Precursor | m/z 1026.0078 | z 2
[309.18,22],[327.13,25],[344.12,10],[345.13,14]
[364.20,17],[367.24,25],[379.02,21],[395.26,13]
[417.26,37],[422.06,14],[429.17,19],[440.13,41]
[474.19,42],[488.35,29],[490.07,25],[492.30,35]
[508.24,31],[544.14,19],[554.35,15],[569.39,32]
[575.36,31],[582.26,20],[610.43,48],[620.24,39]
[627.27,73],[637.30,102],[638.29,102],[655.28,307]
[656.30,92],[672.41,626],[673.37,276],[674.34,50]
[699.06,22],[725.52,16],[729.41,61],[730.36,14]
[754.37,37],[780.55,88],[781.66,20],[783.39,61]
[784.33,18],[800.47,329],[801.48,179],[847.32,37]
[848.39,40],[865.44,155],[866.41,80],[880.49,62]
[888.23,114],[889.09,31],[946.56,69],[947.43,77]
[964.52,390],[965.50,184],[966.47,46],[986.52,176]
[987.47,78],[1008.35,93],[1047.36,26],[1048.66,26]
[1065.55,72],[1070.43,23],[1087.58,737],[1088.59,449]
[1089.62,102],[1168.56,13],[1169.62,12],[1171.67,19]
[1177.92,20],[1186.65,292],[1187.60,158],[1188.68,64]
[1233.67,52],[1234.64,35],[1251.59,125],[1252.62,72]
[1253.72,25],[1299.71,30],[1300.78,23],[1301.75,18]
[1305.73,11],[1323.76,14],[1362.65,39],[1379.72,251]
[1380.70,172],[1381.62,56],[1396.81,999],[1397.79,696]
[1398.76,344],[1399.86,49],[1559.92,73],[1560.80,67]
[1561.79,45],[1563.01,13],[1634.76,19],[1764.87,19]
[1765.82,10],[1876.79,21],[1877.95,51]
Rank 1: FESQYPIVTE[Carbamidomethyl]QPSAEIR (prob. 0.90)
Modified residues: carbamidomethylation on E10 | Formula: C91H139N23O31 | Calculated mass: 2050.0007 Da | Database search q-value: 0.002 | Precursor neutral mass: 2050.001 Da
Ions assigned: 417.26 is y3+, 488.35 is y4+, 575.36 is y5+, 672.41 is y6+, 800.47 is y7+, 986.52 is y8+, 1087.58 is y9+, 1186.65 is y10+, 1299.71 is y11+, 1396.81 is y12+, 699.06 is y12++, 1559.92 is y13+, 780.55 is y13++, 888.23 is y15++, 364.20 is b3+, 492.30 is b4+, 655.28 is b5+, 865.44 is b7+, 964.52 is b8+, 1065.55 is b9+, 1251.59 is b10+, 1379.72 is b11+, 1876.79 is b16+, 783.39 is y7-NH3+, 474.19 is b4-H2O+, 637.30 is b5-H2O+, 847.32 is b7-H2O+, 848.39 is b7-NH3+, 946.56 is b8-H2O+, 947.43 is b8-NH3+, 1048.66 is b9-NH3+, 1233.67 is b10-H2O+, 1362.65 is b11-NH3+, 627.27 is a5+, 656.30 is b5+ iso1, 673.37 is y6+ iso1, 784.33 is y7-NH3+ iso1, 801.48 is y7+ iso1, 866.41 is b7+ iso1, 965.50 is b8+ iso1, 987.47 is y8+ iso1, 1088.59 is y9+ iso1, 1187.60 is y10+ iso1, 1252.62 is b10+ iso1, 1300.78 is y11+ iso1, 1380.70 is b11+ iso1, 1397.79 is y12+ iso1, 1560.80 is y13+ iso1

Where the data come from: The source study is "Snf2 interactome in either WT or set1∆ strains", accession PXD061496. Species of origin: Saccharomyces cerevisiae. Recorded for this sample: material: Snf2-GFP affinity purification; extract: GFP nanobody pull-down, in-gel trypsin digest. enzyme=trypsin. Instrument for these spectra: Orbitrap Fusion. Fragment tolerance: 0.5 m/z.